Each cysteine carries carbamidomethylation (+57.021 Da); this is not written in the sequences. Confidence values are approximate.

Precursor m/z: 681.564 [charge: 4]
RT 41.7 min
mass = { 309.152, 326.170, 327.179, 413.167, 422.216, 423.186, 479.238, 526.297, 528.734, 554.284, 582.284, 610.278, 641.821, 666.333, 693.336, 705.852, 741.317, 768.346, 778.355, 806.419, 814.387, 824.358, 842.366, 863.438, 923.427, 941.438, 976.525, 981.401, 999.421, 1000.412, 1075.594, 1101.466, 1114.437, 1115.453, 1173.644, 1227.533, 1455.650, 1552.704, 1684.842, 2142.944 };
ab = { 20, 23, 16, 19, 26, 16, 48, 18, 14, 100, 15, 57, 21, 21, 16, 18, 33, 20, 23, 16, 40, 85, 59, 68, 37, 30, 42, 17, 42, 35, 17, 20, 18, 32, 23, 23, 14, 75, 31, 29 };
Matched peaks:
999.421	y8
1227.533	y10
1455.650	y12
1552.704	y13
422.216	b5
479.238	b6
610.278	b7
741.317	b8
842.366	b9
941.438	b10
768.346	y13-17^2
824.358	b9-18
923.427	b10-18
582.284	a7
326.170	int PDI
554.284	int PDILD
Hits: {"AAHAAGMMTVMVPDILDPNEEMHDK": 0.90}
Mods: none
Formula: C114H183N31O38S4
Calculated monoisotopic mass: 2722.2223 Da
Share of listed intensity explained: 54%
Backbone bonds with an ion: 10 of 24
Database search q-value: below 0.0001
Measured neutral mass: 2722.227 Da
Residues whose order the peaks leave open: A1-A5, M11-V12, D14-I15, L16-D17, P18-K25

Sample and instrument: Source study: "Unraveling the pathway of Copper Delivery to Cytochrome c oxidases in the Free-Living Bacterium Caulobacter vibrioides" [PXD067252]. Origin (species): Caulobacter vibrioides NA1000. Recorded for this sample: strain: NA1000; material: whole cells. Cleaved with trypsin. Instrument of acquisition: timsTOF Pro.